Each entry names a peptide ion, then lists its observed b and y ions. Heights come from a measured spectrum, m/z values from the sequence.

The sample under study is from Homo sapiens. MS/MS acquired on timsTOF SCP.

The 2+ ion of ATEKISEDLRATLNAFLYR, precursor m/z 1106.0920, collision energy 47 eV
  (630.346, 100) <b6>
  (669.372, 97) <y5>
  (430.230, 93) <b4>
  (451.266, 86) <y3>
  (338.182, 66) <y2>
  (543.314, 60) <b5>
  (874.415, 36) <b8>

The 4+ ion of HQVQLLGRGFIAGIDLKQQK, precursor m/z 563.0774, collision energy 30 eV
  (644.409, 100) <y5>
  (689.391, 83) <b13^2>
  (568.820, 79) <b10^2>
  (531.325, 78) <y4>
  (625.362, 71) <b11^2>
  (403.230, 66) <y3>
  (436.764, 62) <y7^2>
  (765.941, 57) <y14^2>
  (322.708, 54) <y5^2>
  (879.025, 50) <y16^2>
  (493.252, 47) <b4>
  (759.436, 25) <y6>
  (803.447, 22) <b15^2>
  (606.336, 9) <b5>

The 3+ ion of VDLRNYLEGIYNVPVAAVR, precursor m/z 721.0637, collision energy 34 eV
  (612.383, 100) <y6>
  (825.494, 53) <y8>
  (587.317, 46) <b10^2>
  (668.848, 45) <b11^2>
  (775.404, 44) <b13^2>
  (530.775, 37) <b9^2>
  (306.695, 37) <y6^2>
  (502.264, 34) <b8^2>
  (494.782, 33) <y9^2>
  (1336.690, 32) <b11>
  (1060.542, 31) <b9>
  (761.394, 29) <b6>
  (988.557, 27) <y9>
  (413.251, 27) <y8^2>
  (274.187, 26) <y2>
  (711.451, 20) <y7>
  (1003.521, 19) <b8>
  (1101.641, 19) <y10>
  (416.262, 17) <y4>
  (515.330, 14) <y5>
  (874.478, 7) <b7>
  (1287.706, 6) <y12>
  (1173.626, 5) <b10>